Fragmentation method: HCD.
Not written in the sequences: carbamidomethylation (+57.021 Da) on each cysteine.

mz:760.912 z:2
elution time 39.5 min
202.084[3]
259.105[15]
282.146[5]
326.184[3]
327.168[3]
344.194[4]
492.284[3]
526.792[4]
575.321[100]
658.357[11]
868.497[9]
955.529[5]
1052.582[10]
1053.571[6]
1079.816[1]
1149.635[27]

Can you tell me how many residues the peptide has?
The peptide is 15 residues long.

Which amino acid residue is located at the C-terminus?
R (arginine).

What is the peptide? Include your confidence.
SNGLPPSPIPSPTTR
ID confidence: 0.99

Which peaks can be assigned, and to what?
202.084 [b2], 259.105 [b3], 282.146 [int PPS], 492.284 [int PPSPI], 526.792 [y10++], 575.321 [y11++], 658.357 [y6], 868.497 [y8], 955.529 [y9], 1052.582 [y10], 1149.635 [y11]

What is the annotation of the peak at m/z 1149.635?
The m/z 1149.635 peak is y11, meaning the last 11 residues (PPSPIPSPTTR), charge 1+.

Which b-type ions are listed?
b2 and b3.